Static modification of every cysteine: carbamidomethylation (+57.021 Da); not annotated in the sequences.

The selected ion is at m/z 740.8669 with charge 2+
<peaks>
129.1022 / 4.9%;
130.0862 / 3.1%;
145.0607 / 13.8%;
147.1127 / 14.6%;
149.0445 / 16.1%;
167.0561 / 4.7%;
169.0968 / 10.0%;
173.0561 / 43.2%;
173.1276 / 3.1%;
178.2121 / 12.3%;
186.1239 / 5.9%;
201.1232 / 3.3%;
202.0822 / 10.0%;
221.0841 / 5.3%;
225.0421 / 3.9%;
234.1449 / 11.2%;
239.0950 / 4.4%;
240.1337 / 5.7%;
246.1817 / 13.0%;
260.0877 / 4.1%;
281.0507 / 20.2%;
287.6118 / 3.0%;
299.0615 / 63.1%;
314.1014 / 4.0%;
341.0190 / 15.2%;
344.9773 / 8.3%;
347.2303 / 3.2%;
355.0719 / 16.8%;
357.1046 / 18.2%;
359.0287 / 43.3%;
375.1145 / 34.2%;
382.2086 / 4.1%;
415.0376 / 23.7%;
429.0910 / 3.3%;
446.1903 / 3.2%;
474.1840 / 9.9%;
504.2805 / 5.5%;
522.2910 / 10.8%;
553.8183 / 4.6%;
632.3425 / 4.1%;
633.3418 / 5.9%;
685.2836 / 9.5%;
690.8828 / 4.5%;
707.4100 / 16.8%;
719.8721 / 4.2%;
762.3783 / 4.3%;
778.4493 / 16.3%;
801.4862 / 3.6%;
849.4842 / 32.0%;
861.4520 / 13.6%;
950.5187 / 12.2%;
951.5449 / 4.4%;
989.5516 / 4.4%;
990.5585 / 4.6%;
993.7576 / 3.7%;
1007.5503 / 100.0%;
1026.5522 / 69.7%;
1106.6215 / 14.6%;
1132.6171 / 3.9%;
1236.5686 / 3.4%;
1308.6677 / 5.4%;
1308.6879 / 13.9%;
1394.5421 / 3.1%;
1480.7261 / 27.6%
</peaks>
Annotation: 147.1127 [y(1)], 246.1817 [y(2)], 522.2910 [y(4)], 707.4100 [y(6)], 778.4493 [y(7)], 849.4842 [y(8)], 1007.5503 [y(10)], 504.2805 [y(10)++], 1106.6215 [y(11)], 553.8183 [y(11)++], 1308.6879 [y(13)], 173.0561 [b(1)], 260.0877 [b(2)], 375.1145 [b(3)], 474.1840 [b(4)], 129.1022 [y(1)-H2O], 130.0862 [y(1)-NH3], 989.5516 [y(10)-H2O], 357.1046 [b(3)-H2O], 685.2836 [b(7)-H2O], 145.0607 [a(1)], 446.1903 [a(4)], 1480.7261 [parent], 186.1239 [int(GK)], 990.5585 [y(10)-H2O iso1]
Interpretation: [Carbamyl]-ESDVGTAAGKFEVK
Posterior probability: 0.90
Mods: carbamylation on the N-terminus
Molecular formula: C63H101N17O24
Intensity explained: 49%
Backbone bonds with an ion: 10 of 13
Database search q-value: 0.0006
From protein: T-complex protein 1 subunit gamma (LOC113503333, A0A7E5WJN2)
Taxon: Trichoplusia ni
Residues the ladder does not order: G5-T6, G9-K10, F11-E12

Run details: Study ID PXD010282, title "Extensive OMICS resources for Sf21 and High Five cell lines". Species in the dataset: Spodoptera frugiperda and Trichoplusia ni. The enzyme used for digestion was trypsin. Note that fragments of known charge are reported as if singly charged.